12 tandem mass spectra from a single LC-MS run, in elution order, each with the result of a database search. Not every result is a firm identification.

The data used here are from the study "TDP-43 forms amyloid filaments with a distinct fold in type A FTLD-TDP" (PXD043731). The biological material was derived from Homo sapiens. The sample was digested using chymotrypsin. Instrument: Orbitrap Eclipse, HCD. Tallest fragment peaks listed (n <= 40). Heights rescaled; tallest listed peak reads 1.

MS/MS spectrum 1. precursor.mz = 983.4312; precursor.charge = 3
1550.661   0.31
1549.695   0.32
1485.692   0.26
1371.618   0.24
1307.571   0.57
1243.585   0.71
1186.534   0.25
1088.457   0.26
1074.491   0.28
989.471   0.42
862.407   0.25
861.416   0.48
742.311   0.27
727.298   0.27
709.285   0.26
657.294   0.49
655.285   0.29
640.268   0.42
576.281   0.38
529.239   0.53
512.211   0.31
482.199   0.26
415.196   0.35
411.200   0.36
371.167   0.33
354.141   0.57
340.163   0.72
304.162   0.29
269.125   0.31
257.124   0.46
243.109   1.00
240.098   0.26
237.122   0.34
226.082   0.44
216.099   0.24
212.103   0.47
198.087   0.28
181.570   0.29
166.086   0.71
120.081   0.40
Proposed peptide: ASQQNQSGPSGNNQNQGNM[+15.9949]QREPNQAF selected as M+1
Conf.: 0.90
Other contenders: n/a
Calculated monoisotopic mass: 2946.2659 Da
Matched peaks: int. QN (243.109) | int. PNQ (340.163) | y1 (166.086) | y11-CH4SO (1243.585) | y11 (1307.571) | b5 (529.239) | b6 (657.294) | y7 (861.416) | int. PN (212.103) | int. QQ (257.124) | b6-NH3 (640.268) | y8 (989.471) | imm(F) (120.081) | y5 (576.281) | int. PNQA (411.200) | b4 (415.196) | y2 (237.122) | int. QQN (371.167) | y13 (1549.695) | b3-H2O (269.125) | b5-NH3 (512.211) | int. SQ-H2O (198.087) | b7-NH3 (727.298) | int. SQ (216.099)

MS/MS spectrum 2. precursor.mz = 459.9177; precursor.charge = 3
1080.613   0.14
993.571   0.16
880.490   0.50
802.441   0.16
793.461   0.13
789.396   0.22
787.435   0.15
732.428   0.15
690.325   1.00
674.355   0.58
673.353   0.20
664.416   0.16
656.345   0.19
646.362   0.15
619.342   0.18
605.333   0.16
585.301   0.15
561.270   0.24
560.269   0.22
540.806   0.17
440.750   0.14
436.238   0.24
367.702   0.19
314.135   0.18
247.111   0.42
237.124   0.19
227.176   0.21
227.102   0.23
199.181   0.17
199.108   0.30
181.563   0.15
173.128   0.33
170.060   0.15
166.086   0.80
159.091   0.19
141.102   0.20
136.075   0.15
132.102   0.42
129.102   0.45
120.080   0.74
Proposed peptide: APESLSETRKIF
Conf.: 0.99
Other contenders: n/a
Calculated monoisotopic mass: 1376.7300 Da
Matched peaks: y1 (166.086) | imm(F) (120.080) | y7 (880.490) | y11^3 (436.238) | a2 (141.102) | int. PES (314.135) | y9^2 (540.806) | y10^2 (605.333) | y5 (664.416) | y8 (993.571) | y7^2 (440.750) | y9 (1080.613) | y6 (793.461)

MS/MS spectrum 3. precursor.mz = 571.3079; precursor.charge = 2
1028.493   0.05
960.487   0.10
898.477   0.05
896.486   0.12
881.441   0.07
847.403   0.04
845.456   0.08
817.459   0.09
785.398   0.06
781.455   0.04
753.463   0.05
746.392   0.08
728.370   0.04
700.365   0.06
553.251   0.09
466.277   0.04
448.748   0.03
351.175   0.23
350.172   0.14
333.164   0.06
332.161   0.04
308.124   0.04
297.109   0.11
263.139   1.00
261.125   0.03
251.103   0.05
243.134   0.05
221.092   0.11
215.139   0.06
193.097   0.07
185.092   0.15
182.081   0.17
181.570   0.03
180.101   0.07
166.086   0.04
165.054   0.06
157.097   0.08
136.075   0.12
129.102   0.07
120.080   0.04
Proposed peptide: IEIGFDKRY selected as M+1
Conf.: 0.95
Other contenders: n/a
Calculated monoisotopic mass: 1139.5975 Da
Matched peaks: y1 (182.081) | imm(Y) (136.075) | y6 (785.398) | a2 (215.139) | b2 (243.134) | y7 (898.477) | y3 (466.277) | imm(F) (120.080) | y5 (728.370)

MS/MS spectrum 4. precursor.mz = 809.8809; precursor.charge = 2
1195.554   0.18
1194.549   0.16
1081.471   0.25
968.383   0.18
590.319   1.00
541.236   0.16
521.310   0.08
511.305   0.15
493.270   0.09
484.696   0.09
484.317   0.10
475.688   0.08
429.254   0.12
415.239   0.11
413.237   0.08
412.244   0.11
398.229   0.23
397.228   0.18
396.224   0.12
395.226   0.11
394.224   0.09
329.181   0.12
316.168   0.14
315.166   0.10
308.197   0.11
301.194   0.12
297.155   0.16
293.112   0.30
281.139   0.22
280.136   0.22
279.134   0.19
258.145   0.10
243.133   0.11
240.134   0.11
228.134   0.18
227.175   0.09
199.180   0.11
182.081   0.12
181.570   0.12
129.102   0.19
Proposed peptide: NSAHDQNSNLLIEY selected as M+1
Conf.: 0.90
Other contenders: n/a
Calculated monoisotopic mass: 1616.7431 Da
Matched peaks: y2-H2O (293.112) | b10 (1081.471) | b9 (968.383) | b11 13C (1195.554) | int. SNL-H2O (297.155) | b10^2 (541.236) | b11 (1194.549) | y1 (182.081) | int. SNL (315.166) | b9^2 (484.696) | b9-H2O^2 (475.688)

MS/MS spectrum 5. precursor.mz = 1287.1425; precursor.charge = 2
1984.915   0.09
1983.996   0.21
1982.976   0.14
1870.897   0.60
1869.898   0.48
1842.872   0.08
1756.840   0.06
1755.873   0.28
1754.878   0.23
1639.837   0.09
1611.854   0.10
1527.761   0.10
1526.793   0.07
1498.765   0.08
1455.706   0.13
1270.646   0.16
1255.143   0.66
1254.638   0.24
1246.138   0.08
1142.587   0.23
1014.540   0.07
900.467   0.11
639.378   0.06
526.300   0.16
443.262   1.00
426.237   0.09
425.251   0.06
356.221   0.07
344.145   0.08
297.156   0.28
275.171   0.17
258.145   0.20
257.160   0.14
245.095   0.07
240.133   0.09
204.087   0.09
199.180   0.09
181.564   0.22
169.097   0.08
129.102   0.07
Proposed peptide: LIEMEQRLEQGQAIDDLM[+15.9949]PAQK selected as M+1
Conf.: 0.99
Other contenders: n/a
Calculated monoisotopic mass: 2571.2673 Da
Matched peaks: y4 (443.262) | parent-CH4SO^2 13C (1255.143) | b16 13C (1870.897) | b16 (1869.898) | b15 13C (1755.873) | int. PAQ (297.156) | parent-CH4SO^2 (1254.638) | b9 (1142.587) | b15 (1754.878) | b17 13C (1983.996) | y2-NH3 (258.145) | y2 (275.171) | b10 (1270.646) | y5-CH4SO (526.300) | b17 (1982.976) | y2-H2O (257.160) | b12 (1455.706) | b7 (900.467) | a14 (1611.854) | a2 (199.180) | b14 (1639.837) | y4-NH3 (426.237) | int. IDD (344.145) | a13 (1498.765) | int. PA (169.097) | int. M[+15.9949]P (245.095) | b13 (1526.793) | y1-H2O (129.102) | b3 (356.221) | y4-H2O (425.251) | y6-CH4SO (639.378)

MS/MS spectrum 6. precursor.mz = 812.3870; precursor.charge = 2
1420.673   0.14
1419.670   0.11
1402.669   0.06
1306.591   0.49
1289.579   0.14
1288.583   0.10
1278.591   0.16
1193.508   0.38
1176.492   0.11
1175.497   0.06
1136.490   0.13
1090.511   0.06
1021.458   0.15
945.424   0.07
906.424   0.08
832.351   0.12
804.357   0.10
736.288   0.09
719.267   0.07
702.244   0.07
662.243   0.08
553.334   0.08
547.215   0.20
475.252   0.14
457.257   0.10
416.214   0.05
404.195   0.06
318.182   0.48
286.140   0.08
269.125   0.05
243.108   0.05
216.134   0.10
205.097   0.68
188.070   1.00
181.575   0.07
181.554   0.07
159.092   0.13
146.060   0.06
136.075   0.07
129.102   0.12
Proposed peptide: SKASTPNGYDN[+0.9840]GIIW
Conf.: 0.98
Other contenders: n/a
Calculated monoisotopic mass: 1622.7577 Da
Matched peaks: y1 (205.097) | b13 (1306.591) | y2 (318.182) | b12 (1193.508) | int. PNGYD (547.215) | a13 (1278.591) | b10 (1021.458) | b13-H2O 13C (1289.579) | b5 (475.252) | b14 13C (1420.673) | imm(W) (159.092) | b11 (1136.490) | b14 (1419.670) | b13-H2O (1288.583) | b2 (216.134) | int. STP (286.140) | int. PNGYDN[+0.9840] (662.243) | b9 (906.424) | imm(Y) (136.075) | b12-H2O (1175.497) | int. PNG (269.125)

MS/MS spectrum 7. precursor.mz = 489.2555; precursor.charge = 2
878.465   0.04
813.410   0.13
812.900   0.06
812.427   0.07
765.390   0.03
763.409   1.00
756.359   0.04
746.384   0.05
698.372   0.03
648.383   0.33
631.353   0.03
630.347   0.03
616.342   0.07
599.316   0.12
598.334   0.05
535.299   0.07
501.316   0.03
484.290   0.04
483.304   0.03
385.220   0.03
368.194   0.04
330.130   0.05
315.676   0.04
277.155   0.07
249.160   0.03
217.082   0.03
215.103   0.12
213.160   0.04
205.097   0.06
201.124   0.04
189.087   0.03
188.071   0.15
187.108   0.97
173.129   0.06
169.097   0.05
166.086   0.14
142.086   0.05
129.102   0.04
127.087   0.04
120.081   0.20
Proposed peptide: DVDLRVNF
Conf.: 0.99
Other contenders: n/a
Calculated monoisotopic mass: 976.4978 Da
Matched peaks: y6 (763.409) | a2 (187.108) | y5 (648.383) | imm(F) (120.081) | y1 (166.086) | b2 (215.103) | b5 (599.316) | y4 (535.299) | b7 (812.427) | y6-NH3 (746.384) | b3 (330.130) | int. VDLR (484.290) | y5-NH3 (631.353) | int. DLR (385.220) | int. LRVN (483.304)

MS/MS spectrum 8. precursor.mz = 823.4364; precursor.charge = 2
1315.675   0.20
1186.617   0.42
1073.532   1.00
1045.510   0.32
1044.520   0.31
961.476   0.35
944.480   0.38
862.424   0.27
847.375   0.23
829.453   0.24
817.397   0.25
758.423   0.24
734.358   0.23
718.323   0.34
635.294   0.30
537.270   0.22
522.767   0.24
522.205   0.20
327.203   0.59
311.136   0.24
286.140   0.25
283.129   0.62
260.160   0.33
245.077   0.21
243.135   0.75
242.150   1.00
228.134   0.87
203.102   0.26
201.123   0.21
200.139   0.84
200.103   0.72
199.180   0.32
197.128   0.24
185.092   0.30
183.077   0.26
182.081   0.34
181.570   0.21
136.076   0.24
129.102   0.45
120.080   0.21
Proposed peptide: LLNKSAMADEIQAQL selected as M+1
Conf.: 0.90
Other contenders: n/a
Calculated monoisotopic mass: 1643.8553 Da
Matched peaks: y2-H2O (242.150) | b10 (1073.532) | y2-NH3 (243.135) | b11 (1186.617) | b9 (944.480) | y2 (260.160) | a2 (199.180) | b7 (758.423) | b8 (829.453) | b10^2 (537.270)

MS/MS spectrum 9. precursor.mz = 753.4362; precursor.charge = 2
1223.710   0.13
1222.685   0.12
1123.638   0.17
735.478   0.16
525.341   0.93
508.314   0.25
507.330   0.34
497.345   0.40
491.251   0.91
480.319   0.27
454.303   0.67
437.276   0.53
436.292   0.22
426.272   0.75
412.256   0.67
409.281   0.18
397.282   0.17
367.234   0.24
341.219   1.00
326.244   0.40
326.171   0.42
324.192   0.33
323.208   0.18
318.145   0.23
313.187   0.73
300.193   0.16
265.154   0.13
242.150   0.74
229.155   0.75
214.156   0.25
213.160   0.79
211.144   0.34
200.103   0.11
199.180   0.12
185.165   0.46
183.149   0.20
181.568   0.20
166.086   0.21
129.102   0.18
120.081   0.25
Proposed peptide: IVLIEQETKSVVF selected as M+1
Conf.: 0.75
Other contenders: none of these 0.25
Matched peaks: b2 (213.160) | a2 (185.165) | b3 (326.244) | imm(F) (120.081) | y1 (166.086) | b10-H2O (1123.638) | b11-NH3 (1223.710) | y2 (265.154) | b11-H2O (1222.685)

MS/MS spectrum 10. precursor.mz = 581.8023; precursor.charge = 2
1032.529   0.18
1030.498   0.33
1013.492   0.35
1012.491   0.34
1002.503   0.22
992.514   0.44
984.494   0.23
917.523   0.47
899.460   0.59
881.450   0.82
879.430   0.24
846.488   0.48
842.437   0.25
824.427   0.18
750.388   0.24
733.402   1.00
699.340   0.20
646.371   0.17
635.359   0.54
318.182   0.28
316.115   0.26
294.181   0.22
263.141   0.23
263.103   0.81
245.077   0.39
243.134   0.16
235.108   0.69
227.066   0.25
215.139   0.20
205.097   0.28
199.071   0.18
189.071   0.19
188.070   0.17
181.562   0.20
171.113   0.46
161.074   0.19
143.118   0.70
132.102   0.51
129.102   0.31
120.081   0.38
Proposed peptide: EDALSRVAGML selected as M+1
Conf.: 0.99
Other contenders: n/a
Calculated monoisotopic mass: 1160.5860 Da
Matched peaks: y7 (733.402) | b9-H2O (881.450) | int. VA-CO (143.118) | b9 (899.460) | y1 (132.102) | y8 (846.488) | y9 (917.523) | int. VA (171.113) | b2 (245.077) | b10-H2O 13C (1013.492) | b10-H2O (1012.491) | b10 (1030.498) | b3 (316.115) | b2-H2O (227.066) | b8 (842.437) | y2 (263.141) | a10 (1002.503) | int. GM (189.071) | int. GM-CO (161.074) | b8-H2O (824.427) | y6 (646.371)

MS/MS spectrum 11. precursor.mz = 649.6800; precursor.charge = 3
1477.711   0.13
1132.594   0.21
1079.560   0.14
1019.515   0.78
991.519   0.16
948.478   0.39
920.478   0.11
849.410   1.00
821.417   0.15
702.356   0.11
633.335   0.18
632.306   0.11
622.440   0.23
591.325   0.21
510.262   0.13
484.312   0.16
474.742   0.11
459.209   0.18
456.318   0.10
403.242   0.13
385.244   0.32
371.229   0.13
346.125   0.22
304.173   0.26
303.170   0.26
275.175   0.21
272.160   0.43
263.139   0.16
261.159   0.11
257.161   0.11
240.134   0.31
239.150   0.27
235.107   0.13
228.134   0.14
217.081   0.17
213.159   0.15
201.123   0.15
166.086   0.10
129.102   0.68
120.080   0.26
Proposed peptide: GVSVVVGVAASGEEIATRPF selected as M+2
Conf.: 0.55
Other contenders: GLGRSSISPTASLTQNRTT 0.10; none of these 0.35
The fragments do not clearly separate these candidates.
Matched peaks for the first candidate: y9 (1019.515) | a2 (129.102) | int. VSVV (385.244) | imm(F) (120.080) | y5 (591.325) | y2 (263.139) | int. GVA (228.134) | y9^2 (510.262) | y1 (166.086)

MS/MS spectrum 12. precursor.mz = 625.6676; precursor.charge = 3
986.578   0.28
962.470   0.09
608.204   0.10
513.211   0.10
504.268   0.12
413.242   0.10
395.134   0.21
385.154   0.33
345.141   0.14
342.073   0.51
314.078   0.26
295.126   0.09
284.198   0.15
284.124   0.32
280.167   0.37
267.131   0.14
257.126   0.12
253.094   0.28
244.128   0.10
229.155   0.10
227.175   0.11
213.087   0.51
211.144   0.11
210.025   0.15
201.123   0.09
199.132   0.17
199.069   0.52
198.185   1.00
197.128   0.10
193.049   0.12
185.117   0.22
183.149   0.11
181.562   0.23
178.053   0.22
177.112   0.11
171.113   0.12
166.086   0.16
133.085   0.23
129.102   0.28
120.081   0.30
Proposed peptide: TPIIKDIMEDTIEDKL selected as M+1
Conf.: 0.50
Other contenders: none of these 0.50
Matched peaks: a3 (284.198) | a2 (171.113) | y4 (504.268) | y4-NH3^2 (244.128) | y8 (962.470)